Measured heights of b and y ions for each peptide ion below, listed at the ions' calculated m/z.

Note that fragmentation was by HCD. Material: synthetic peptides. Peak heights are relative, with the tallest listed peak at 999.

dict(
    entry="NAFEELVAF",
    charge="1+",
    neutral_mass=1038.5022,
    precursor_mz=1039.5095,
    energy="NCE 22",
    mass_to_charge=[186.09, 237.12, 333.16, 336.19, 449.28, 462.20, 578.32, 591.24, 704.33, 707.36, 803.39, 854.43, 874.43],
    intensity=[7, 7, 43, 4, 15, 82, 26, 267, 860, 18, 999, 12, 478],
    ion=["b2", "y2", "b3", "y3", "y4", "b4", "y5", "b5", "b6", "y6", "b7", "y7", "b8"]
)

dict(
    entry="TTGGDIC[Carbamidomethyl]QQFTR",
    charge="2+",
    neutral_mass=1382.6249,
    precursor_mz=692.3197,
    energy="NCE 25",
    mass_to_charge=[175.12, 203.10, 260.12, 276.17, 317.15, 420.20, 423.24, 432.17, 476.74, 534.25, 545.26, 551.29, 562.76, 591.27, 641.80, 679.35, 705.29, 833.35, 839.38, 952.47, 961.40, 1067.49, 1108.47, 1124.52, 1181.54, 1209.52, 1282.58],
    intensity=[142, 463, 20, 205, 53, 46, 293, 227, 52, 19, 132, 233, 40, 469, 260, 339, 34, 32, 999, 333, 41, 144, 34, 206, 914, 17, 26],
    ion=["y1", "b2", "b3", "y2", "b4", "y6^2", "y3", "b5", "y7^2", "y8^2", "b6", "y4", "y9^2", "y10^2", "y11^2", "y5", "b7", "b8", "y6", "y7", "b9", "y8", "b10", "y9", "y10", "b11", "y11"]
)

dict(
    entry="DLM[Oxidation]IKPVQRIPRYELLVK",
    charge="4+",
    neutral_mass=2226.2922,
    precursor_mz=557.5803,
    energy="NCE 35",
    mass_to_charge=[147.11, 229.12, 246.18, 357.70, 359.27, 376.15, 429.60, 472.29, 472.35, 488.62, 489.24, 505.31, 509.31, 537.66, 565.85, 580.36, 585.99, 618.06, 623.69, 661.38, 667.07, 694.40, 704.76, 732.43, 805.99, 870.04, 935.02, 991.57],
    intensity=[999, 400, 215, 4, 16, 249, 6, 7, 26, 24, 7, 14, 17, 351, 17, 370, 122, 399, 129, 254, 337, 85, 9, 11, 195, 48, 52, 95],
    ion=["y1", "b2", "y2", "b6^2", "y3", "b3", "y10^3", "y11^3", "y4", "b12^3", "b4", "y12^3", "y8^2", "y13^3", "y9^2", "y14^3", "b14^3", "y15^3", "b15^3", "b16^3", "y16^3", "b17^3", "y17^3", "b12^2", "y13^2", "y14^2", "b15^2", "b16^2"]
)

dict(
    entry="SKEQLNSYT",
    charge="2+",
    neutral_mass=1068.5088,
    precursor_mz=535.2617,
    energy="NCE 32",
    mass_to_charge=[120.07, 216.13, 237.12, 283.13, 345.18, 350.68, 370.16, 394.20, 473.24, 484.20, 586.32, 597.29, 700.36, 787.39, 950.46],
    intensity=[999, 350, 6, 313, 164, 41, 15, 226, 149, 32, 227, 16, 160, 430, 113],
    ion=["y1", "b2", "b4^2", "y2", "b3", "b6^2", "y3", "b7^2", "b4", "y4", "b5", "y5", "b6", "b7", "b8"]
)

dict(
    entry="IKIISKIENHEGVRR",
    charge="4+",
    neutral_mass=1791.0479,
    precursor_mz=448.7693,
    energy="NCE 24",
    mass_to_charge=[175.12, 242.19, 244.16, 289.82, 308.68, 342.24, 355.27, 370.53, 377.21, 398.79, 413.23, 434.23, 435.92, 442.24, 468.35, 479.94, 487.31, 498.75, 517.63, 539.99, 555.29, 560.33, 619.34, 653.38, 662.86, 683.48, 719.40, 775.94],
    intensity=[20, 90, 25, 2, 3, 4, 24, 34, 8, 5, 17, 34, 2, 95, 3, 190, 6, 61, 999, 3, 58, 241, 14, 4, 125, 9, 22, 8],
    ion=["y1", "b2", "y4^2", "y7^3", "y5^2", "b6^2", "b3", "y9^3", "y6^2", "b7^2", "y10^3", "y7^2", "b11^3", "y11^3", "b4", "y12^3", "y4", "y8^2", "y13^3", "b14^3", "y9^2", "y14^3", "y10^2", "b11^2", "y11^2", "b6", "y12^2", "y13^2"]
)

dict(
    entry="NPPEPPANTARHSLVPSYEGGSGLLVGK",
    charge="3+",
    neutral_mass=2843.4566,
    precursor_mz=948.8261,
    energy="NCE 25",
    mass_to_charge=[147.11, 204.13, 212.10, 303.20, 309.16, 416.29, 438.20, 632.33, 685.33, 741.88, 787.47, 791.41, 1079.57, 1107.09, 1130.04, 1155.61, 1158.55, 1166.61, 1204.14, 1215.10, 1263.66, 1268.66, 1317.19, 1581.81],
    intensity=[53, 165, 280, 86, 64, 74, 294, 244, 44, 167, 137, 485, 55, 44, 57, 94, 107, 50, 998, 122, 714, 172, 999, 51],
    ion=["y1", "y2", "b2", "y3", "b3", "y4", "b4", "y13^2", "b13^2", "b14^2", "y9", "b15^2", "y11", "y22^2", "b22^2", "y23^2", "b23^2", "y12", "y24^2", "b24^2", "y13", "y25^2", "y26^2", "b15"]
)

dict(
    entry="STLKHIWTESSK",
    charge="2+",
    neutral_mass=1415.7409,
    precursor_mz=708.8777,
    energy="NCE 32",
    mass_to_charge=[147.11, 189.09, 234.14, 321.18, 430.27, 450.22, 494.25, 548.79, 551.27, 558.30, 567.32, 592.31, 614.84, 665.36, 680.41, 737.35, 850.43, 866.49, 967.54, 987.49, 1096.58, 1115.58, 1183.61, 1228.67],
    intensity=[230, 174, 234, 382, 68, 139, 235, 36, 270, 188, 88, 43, 103, 57, 258, 758, 531, 89, 58, 999, 85, 214, 50, 81],
    ion=["y1", "b2", "y2", "y3", "b4", "y4", "y8^2", "b9^2", "y5", "y9^2", "b5", "b10^2", "y10^2", "y11^2", "b6", "y6", "y7", "b7", "b8", "y8", "b9", "y9", "b10", "y10"]
)

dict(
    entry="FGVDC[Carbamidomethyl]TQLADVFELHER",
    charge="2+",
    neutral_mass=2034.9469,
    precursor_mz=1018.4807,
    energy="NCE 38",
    mass_to_charge=[175.12, 205.10, 304.16, 304.17, 419.19, 441.22, 554.30, 579.22, 683.35, 808.33, 830.42, 929.48, 1044.51, 1107.48, 1115.55, 1228.63, 1356.69, 1457.74],
    intensity=[416, 407, 295, 295, 310, 387, 522, 22, 199, 20, 474, 879, 557, 18, 999, 611, 201, 213],
    ion=["y1", "b2", "y2", "b3", "b4", "y3", "y4", "b5", "y5", "b7", "y6", "y7", "y8", "b10", "y9", "y10", "y11", "y12"]
)

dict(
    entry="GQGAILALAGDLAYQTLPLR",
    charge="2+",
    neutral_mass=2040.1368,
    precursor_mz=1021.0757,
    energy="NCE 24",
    mass_to_charge=[175.12, 186.09, 243.11, 288.20, 314.15, 385.26, 427.23, 498.34, 540.31, 595.33, 599.39, 611.35, 715.90, 724.44, 727.45, 795.47, 807.96, 852.49, 864.51, 890.51, 961.55, 967.52, 1074.63, 1080.60, 1151.64, 1189.66, 1246.68, 1314.71, 1317.72, 1430.80, 1442.76, 1501.84, 1543.81, 1614.92, 1656.90, 1728.01],
    intensity=[69, 29, 44, 12, 190, 999, 296, 199, 217, 37, 194, 384, 7, 371, 209, 370, 12, 74, 24, 317, 275, 86, 143, 80, 104, 167, 969, 52, 766, 425, 36, 369, 35, 208, 61, 30],
    ion=["y1", "b2", "b3", "y2", "b4", "y3", "b5", "y4", "b6", "y10^2", "y5", "b7", "y13^2", "b8", "y6", "b9", "y15^2", "b10", "y16^2", "y7", "y8", "b11", "y9", "b12", "b13", "y10", "y11", "b14", "y12", "y13", "b15", "y14", "b16", "y15", "b17", "y16"]
)